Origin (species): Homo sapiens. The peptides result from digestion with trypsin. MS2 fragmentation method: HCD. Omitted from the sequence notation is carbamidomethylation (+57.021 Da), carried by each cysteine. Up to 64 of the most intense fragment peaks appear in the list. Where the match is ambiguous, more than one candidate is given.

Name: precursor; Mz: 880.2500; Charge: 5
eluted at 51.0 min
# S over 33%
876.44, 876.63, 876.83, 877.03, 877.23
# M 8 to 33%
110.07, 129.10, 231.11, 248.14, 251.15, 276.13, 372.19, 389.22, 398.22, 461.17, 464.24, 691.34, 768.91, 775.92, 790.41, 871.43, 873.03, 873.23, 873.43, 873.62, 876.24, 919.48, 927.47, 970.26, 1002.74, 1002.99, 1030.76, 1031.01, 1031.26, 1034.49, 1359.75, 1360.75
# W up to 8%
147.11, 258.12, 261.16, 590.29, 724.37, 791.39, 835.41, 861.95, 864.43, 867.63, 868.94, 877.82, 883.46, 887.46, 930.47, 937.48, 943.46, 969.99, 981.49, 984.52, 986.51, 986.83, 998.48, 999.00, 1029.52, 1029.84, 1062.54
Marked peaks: 147.11 -> y1 +K, 261.16 -> y2 +N, 590.29 -> y5 +NNT, 691.34 -> y6 +T, 790.41 -> y7 +V, 927.47 -> y8 +H, 464.24 -> y8(2+), 768.91 -> y14(2+), 861.95 -> y16(2+) +GE, 930.47 -> y17(2+) +H, 981.49 -> y26(3+), 276.13 -> b2 +QF, 389.22 -> b3 +L, 129.10 -> y1-18, 1002.99 -> y18-18(2+), 258.12 -> b2-18, 372.19 -> b3-17, 248.14 -> a2, 876.83 -> p-17(5+), 251.15 -> internal LH, 110.07 -> imm H, 877.03 -> p-17(5+) isotope, 877.23 -> p-17(5+) 2nd isotope
First choice: QFLM(ox)SDKPLHLEASLDKEIYYHGEPISVNVHVTNNTNK, 90%
Formula: C195H302N52O62S | Calculated monoisotopic mass: 4396.1798 Da | Precursor error: +7.7 ppm | Explained intensity: 50% | Protein: Beta-arrestin-1 (ARRB1, P49407) | Residues: 189-226 | Species: Homo sapiens | Precursor neutral mass: 4396.214 Da | Stretches of unproven order: Q1-F2, M4-E12, A13-Y21, G23-E24, P25-V30, N34-T36